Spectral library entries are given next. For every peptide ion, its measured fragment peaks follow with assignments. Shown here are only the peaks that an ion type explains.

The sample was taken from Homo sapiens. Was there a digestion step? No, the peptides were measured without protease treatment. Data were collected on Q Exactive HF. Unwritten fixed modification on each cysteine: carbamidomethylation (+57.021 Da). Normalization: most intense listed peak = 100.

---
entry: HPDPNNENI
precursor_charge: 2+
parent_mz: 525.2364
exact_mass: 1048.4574
peakList:
- [84.045, 15, "imm(E-H2O)"]
- [86.097, 100, "imm(L/I)"]
- [87.056, 25, "imm(N)"]
- [102.056, 20, "imm(E)"]
- [110.072, 37, "imm(H)"]
- [132.102, 10, "y(1)"]
- [229.119, 13, "y(2)-NH3"]
- [235.120, 32, "b(2)"]
- [246.146, 14, "y(2)"]
- [329.634, 13, "b(6)-NH3^2+"]
- [332.136, 24, "b(3)-H2O"]
- [350.147, 23, "b(3)"]
- [394.156, 9, "b(7)-NH3^2+"]
- [561.241, 22, "b(5)"]
- [675.286, 24, "b(6)"]
- [804.328, 23, "b(7)"]
- [901.342, 12, "b(8)-NH3"]
- [918.364, 10, "b(8)"]
Conf.: firm

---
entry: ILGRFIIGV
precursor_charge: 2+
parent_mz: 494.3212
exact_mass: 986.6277
peakList:
- [72.082, 27, "imm(V)"]
- [86.097, 100, "imm(L/I)"]
- [118.087, 7, "y(1)"]
- [120.081, 23, "imm(F)"]
- [175.108, 11, "y(2)"]
- [199.181, 19, "a(2)"]
- [227.176, 8, "b(2)"]
- [700.448, 14, "b(6)"]
- [761.468, 17, "y(7)"]
- [785.536, 6, "a(7)"]
- [813.529, 7, "b(7)"]
Conf.: good

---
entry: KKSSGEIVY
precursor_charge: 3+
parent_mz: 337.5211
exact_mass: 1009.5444
peakList:
- [72.081, 56, "imm(V)"]
- [84.081, 16, "imm(K-NH3)"]
- [86.097, 48, "imm(L/I)"]
- [129.103, 8, "b(2)^2+"]
- [136.076, 100, "imm(Y)"]
- [182.081, 94, "y(1)"]
- [257.197, 6, "b(2)"]
- [309.166, 7, "b(6)^2+"]
- [357.196, 5, "b(7)-NH3^2+"]
- [361.135, 7, "internal-SSGE"]
- [365.708, 13, "b(7)^2+"]
- [599.318, 3, "b(6)-H2O"]
- [617.326, 73, "b(6)"]
- [702.414, 61, "a(7)"]
- [730.409, 53, "b(7)"]
Conf.: good